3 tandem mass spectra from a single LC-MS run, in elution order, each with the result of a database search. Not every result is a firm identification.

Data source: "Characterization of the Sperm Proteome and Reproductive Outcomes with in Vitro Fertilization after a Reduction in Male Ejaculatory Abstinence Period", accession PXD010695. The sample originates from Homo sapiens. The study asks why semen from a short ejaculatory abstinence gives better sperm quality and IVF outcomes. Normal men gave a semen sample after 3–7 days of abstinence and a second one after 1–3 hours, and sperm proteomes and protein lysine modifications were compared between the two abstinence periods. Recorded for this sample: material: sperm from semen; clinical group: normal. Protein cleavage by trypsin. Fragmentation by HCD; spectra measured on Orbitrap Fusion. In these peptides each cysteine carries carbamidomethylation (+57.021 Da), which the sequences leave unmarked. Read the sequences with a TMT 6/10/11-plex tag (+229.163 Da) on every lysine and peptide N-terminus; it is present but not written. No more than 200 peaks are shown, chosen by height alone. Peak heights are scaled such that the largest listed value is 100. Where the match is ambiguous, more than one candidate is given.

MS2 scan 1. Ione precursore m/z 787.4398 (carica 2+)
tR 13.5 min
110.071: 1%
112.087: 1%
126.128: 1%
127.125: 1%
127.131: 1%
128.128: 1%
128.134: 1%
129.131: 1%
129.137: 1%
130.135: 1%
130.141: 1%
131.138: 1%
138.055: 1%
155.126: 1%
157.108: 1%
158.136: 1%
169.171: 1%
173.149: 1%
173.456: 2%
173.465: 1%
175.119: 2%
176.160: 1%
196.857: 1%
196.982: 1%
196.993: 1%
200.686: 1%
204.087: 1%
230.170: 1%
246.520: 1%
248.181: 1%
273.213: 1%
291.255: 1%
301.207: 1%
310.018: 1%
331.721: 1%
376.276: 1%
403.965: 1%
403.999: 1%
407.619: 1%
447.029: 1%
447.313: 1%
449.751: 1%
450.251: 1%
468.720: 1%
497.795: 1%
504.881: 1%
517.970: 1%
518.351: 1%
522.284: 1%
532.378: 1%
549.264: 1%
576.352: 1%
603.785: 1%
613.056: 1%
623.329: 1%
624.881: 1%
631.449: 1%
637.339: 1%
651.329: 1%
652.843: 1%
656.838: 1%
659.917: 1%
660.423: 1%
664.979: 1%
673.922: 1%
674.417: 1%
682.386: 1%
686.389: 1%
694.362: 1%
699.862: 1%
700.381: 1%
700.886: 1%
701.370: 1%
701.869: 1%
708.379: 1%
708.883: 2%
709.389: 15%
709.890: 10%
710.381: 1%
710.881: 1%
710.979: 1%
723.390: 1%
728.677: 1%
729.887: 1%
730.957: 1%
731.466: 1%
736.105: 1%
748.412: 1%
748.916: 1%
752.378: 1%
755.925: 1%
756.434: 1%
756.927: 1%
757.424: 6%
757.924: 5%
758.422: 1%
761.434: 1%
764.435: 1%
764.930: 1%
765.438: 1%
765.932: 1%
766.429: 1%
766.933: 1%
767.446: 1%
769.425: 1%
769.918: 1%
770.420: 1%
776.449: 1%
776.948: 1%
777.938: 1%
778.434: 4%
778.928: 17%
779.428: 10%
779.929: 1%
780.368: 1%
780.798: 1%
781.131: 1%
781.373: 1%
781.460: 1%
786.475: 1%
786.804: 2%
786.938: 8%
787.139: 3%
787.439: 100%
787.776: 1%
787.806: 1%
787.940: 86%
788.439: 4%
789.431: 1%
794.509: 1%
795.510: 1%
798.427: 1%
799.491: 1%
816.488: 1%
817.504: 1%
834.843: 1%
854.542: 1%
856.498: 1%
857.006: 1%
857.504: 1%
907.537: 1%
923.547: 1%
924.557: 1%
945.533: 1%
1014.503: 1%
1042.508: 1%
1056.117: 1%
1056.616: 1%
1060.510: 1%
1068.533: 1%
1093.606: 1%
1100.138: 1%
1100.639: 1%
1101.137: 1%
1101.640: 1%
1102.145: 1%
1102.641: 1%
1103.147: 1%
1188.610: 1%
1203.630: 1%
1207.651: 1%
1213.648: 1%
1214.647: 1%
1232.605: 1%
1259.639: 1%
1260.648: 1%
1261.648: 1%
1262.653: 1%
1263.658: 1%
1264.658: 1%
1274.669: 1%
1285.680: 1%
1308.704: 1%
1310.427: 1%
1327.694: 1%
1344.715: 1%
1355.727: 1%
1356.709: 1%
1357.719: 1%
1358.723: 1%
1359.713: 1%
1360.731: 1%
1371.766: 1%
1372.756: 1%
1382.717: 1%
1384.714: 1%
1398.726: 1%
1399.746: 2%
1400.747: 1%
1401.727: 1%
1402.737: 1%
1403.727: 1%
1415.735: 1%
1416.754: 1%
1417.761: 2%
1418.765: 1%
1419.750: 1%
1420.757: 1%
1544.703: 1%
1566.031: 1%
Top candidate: AAQEEYVKR with a sodium ion in place of a proton (+21.982 Da) (unlocalised)
Assignment confidence: moderate
Interpreted peaks: {"175.119": "y1", "532.378": "y2", "631.449": "y3", "794.509": "y4", "923.547": "y5", "637.339": "y8^2", "301.207": "b1", "651.329": "b4", "780.368": "b5", "1042.508": "b7", "1399.746": "b8", "700.381": "b8^2", "157.108": "y1-H2O", "1382.717": "b8-NH3", "273.213": "a1", "623.329": "a4", "752.378": "a5", "1014.503": "a7", "1371.766": "a8", "778.434": "p-H2O^2", "778.928": "p-NH3^2", "787.439": "p^2", "112.087": "imm(R-NH3)", "230.170": "cleaved tag", "126.128": "reporter ion", "127.125": "reporter ion", "127.131": "reporter ion", "128.128": "reporter ion", "128.134": "reporter ion", "129.131": "reporter ion", "129.137": "reporter ion", "130.135": "reporter ion", "130.141": "reporter ion", "131.138": "reporter ion", "700.886": "b8^2 iso1", "779.428": "p-NH3^2 iso1", "779.929": "p-NH3^2 iso2", "781.373": "b5 iso1", "787.940": "p^2 iso1", "788.439": "p^2 iso2", "795.510": "y4 iso1", "924.557": "y5 iso1", "1400.747": "b8 iso1"}

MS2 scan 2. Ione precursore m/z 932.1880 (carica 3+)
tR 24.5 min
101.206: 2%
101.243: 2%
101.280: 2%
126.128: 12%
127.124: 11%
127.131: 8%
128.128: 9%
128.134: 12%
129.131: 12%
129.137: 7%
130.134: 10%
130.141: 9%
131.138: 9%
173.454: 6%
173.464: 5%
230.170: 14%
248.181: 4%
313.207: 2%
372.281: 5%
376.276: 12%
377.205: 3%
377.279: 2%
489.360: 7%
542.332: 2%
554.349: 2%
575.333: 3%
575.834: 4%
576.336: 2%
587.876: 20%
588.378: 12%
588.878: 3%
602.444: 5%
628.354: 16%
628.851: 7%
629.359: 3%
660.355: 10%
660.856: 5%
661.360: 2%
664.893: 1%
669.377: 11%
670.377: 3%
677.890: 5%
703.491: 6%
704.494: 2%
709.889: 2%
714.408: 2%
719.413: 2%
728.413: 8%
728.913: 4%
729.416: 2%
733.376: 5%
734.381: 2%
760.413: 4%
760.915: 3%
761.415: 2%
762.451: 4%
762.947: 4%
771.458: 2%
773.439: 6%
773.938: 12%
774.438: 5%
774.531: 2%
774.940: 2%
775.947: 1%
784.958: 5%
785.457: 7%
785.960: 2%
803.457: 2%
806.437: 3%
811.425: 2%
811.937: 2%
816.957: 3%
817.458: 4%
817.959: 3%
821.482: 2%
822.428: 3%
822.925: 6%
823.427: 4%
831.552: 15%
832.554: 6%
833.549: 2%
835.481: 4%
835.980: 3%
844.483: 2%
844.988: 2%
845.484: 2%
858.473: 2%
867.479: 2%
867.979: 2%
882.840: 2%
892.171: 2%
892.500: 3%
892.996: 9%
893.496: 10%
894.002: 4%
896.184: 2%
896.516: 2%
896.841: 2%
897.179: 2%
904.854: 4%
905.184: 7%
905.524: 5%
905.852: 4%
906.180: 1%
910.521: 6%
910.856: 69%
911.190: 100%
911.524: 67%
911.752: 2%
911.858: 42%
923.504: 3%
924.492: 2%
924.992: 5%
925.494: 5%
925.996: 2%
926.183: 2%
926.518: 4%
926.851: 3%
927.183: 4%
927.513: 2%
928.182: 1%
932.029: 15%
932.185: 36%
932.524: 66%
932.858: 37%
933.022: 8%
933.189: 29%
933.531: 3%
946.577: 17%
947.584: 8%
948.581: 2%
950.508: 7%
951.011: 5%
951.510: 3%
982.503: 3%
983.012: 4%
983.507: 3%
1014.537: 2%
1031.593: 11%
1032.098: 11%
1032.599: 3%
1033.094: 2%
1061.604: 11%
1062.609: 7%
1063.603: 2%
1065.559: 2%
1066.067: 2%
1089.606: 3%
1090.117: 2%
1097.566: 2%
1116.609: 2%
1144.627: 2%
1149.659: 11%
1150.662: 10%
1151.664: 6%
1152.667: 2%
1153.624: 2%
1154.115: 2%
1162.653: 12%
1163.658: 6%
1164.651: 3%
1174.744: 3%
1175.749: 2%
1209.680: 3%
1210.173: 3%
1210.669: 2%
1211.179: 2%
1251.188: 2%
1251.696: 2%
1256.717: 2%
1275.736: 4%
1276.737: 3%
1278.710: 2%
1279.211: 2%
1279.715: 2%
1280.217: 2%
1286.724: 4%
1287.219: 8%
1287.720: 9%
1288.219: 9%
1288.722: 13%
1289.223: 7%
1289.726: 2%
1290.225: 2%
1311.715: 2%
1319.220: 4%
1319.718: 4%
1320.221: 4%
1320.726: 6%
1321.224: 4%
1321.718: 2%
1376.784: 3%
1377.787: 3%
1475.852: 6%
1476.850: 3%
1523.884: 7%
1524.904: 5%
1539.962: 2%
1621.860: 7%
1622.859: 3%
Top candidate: M(ox)IQDGKGDVTITN(deam)DGATILK
Assignment confidence: very high
Chemical formula: C112[13C]12H211N26[15N]3O40S
Mass error: +0.7 ppm
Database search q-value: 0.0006
Source protein: T-complex protein 1 subunit delta (CCT4, P50991)
Residues whose order the peaks leave open: I2-D4, G5-D8
Interpreted peaks: {"376.276": "y1", "489.360": "y2", "602.444": "y3", "703.491": "y4", "774.531": "y5", "831.552": "y6", "946.577": "y7", "1061.604": "y8", "1162.653": "y9", "1275.736": "y10", "1376.784": "y11", "1475.852": "y12", "1031.593": "y16^2", "1209.680": "y19^2", "377.205": "b1", "733.376": "b4", "660.355": "b8^2", "709.889": "b9^2", "760.413": "b10^2", "816.957": "b11^2", "867.479": "b12^2", "924.992": "b13^2", "982.503": "b14^2", "554.349": "b3-CH4SO", "669.377": "b4-CH4SO", "858.473": "b12-H2O^2", "910.856": "p-CH4SO^3", "926.183": "p-H2O^3", "926.518": "p-NH3^3", "932.185": "p^3", "230.170": "cleaved tag", "126.128": "reporter ion", "127.124": "reporter ion", "127.131": "reporter ion", "128.128": "reporter ion", "128.134": "reporter ion", "129.131": "reporter ion", "129.137": "reporter ion", "130.134": "reporter ion", "130.141": "reporter ion", "131.138": "reporter ion", "377.279": "y1 iso1", "660.856": "b8^2 iso1", "661.360": "b8^2 iso2", "670.377": "b4-CH4SO iso1", "704.494": "y4 iso1", "734.381": "b4 iso1", "760.915": "b10^2 iso1", "761.415": "b10^2 iso2", "817.458": "b11^2 iso1", "817.959": "b11^2 iso2", "832.554": "y6 iso1", "867.979": "b12^2 iso1", "911.190": "p-CH4SO^3 iso1", "911.524": "p-CH4SO^3 iso2", "911.858": "p-CH4SO^3 iso3", "925.494": "b13^2 iso1", "925.996": "b13^2 iso2", "926.851": "p-NH3^3 iso1", "927.183": "p-NH3^3 iso2", "927.513": "p-NH3^3 iso3", "932.524": "p^3 iso1", "932.858": "p^3 iso2", "933.189": "p^3 iso3", "947.584": "y7 iso1", "948.581": "y7 iso2", "983.012": "b14^2 iso1", "983.507": "b14^2 iso2", "1032.098": "y16^2 iso1", "1032.599": "y16^2 iso2", "1033.094": "y16^2 iso3", "1062.609": "y8 iso1", "1063.603": "y8 iso2", "1163.658": "y9 iso1", "1164.651": "y9 iso2", "1210.173": "y19^2 iso1", "1210.669": "y19^2 iso2", "1211.179": "y19^2 iso3", "1276.737": "y10 iso1", "1377.787": "y11 iso1", "1476.850": "y12 iso1"}

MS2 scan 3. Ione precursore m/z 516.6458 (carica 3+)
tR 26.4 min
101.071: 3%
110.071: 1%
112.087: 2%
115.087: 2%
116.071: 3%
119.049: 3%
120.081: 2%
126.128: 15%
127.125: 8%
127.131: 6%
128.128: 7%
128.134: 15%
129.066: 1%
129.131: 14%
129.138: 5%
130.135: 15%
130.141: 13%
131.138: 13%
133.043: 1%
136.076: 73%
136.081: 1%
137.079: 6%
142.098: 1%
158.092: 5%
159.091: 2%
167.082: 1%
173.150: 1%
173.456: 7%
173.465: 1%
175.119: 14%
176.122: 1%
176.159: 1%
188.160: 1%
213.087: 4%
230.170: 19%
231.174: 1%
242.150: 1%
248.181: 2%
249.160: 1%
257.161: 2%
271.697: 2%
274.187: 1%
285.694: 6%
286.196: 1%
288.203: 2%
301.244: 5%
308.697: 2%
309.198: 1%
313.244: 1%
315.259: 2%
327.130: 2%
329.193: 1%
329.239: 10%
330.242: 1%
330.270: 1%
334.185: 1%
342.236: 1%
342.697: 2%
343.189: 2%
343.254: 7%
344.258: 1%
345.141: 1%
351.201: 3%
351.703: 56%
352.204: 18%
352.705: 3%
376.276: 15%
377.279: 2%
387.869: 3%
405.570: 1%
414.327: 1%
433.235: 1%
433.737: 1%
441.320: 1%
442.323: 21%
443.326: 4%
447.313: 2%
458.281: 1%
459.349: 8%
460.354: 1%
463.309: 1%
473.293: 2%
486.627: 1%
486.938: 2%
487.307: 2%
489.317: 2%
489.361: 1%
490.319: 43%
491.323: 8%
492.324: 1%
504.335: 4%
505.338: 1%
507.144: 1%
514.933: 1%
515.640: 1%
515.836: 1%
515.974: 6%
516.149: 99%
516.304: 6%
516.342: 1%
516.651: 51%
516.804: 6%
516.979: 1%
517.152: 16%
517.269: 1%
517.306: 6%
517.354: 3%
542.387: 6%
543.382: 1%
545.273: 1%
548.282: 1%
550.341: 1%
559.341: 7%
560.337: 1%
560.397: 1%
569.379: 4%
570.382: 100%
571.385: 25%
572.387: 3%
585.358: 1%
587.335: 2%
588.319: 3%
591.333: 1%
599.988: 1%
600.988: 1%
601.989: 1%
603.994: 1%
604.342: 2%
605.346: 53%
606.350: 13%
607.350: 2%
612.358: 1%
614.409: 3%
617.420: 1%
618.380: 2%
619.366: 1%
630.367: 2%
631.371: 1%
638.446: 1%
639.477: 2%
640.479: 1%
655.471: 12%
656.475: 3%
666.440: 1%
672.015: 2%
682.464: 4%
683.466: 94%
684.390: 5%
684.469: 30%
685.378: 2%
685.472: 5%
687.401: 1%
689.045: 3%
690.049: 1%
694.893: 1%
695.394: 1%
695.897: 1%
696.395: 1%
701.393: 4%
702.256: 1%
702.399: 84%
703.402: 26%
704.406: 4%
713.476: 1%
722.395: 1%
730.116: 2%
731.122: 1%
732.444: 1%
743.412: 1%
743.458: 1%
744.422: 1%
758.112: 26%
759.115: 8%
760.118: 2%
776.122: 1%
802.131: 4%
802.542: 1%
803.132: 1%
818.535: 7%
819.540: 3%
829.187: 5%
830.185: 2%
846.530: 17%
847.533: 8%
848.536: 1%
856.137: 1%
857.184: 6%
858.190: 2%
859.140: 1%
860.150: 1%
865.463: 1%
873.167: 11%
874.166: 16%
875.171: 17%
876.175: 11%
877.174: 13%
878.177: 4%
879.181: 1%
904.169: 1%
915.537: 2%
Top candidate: VLQLYPN(deam)NK
Assignment confidence: very high
Chemical formula: C66[13C]8H120N14[15N]2O19
Mass error: +2.0 ppm
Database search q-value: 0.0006
Source protein: Peptidyl-prolyl cis-trans isomerase FKBP4 (FKBP4, Q02790)
Residues whose order the peaks leave open: none
Interpreted peaks: {"376.276": "y1", "490.319": "y2", "605.346": "y3", "702.399": "y4", "351.703": "y4^2", "865.463": "y5", "433.235": "y5^2", "329.239": "b1", "442.323": "b2", "570.382": "b3", "683.466": "b4", "846.530": "b5", "473.293": "y2-NH3", "587.335": "y3-H2O", "588.319": "y3-NH3", "684.390": "y4-H2O", "685.378": "y4-NH3", "343.189": "y4-NH3^2", "666.440": "b4-NH3", "301.244": "a1", "414.327": "a2", "542.387": "a3", "655.471": "a4", "818.535": "a5", "213.087": "PN(deam) internal", "242.150": "LQ internal", "327.130": "PN(deam)N internal", "101.071": "imm(Q)", "136.076": "imm(Y)", "230.170": "cleaved tag", "126.128": "reporter ion", "127.125": "reporter ion", "127.131": "reporter ion", "128.128": "reporter ion", "128.134": "reporter ion", "129.131": "reporter ion", "129.138": "reporter ion", "130.135": "reporter ion", "130.141": "reporter ion", "131.138": "reporter ion", "137.079": "imm(Y) iso1", "231.174": "cleaved tag iso1", "330.242": "b1 iso1", "352.204": "y4^2 iso1", "352.705": "y4^2 iso2", "377.279": "y1 iso1", "433.737": "y5^2 iso1", "443.326": "b2 iso1", "491.323": "y2 iso1", "492.324": "y2 iso2", "571.385": "b3 iso1", "572.387": "b3 iso2", "606.350": "y3 iso1", "607.350": "y3 iso2", "656.475": "a4 iso1", "684.469": "b4 iso1", "685.472": "b4 iso2", "703.402": "y4 iso1", "704.406": "y4 iso2", "819.540": "a5 iso1", "847.533": "b5 iso1", "848.536": "b5 iso2"}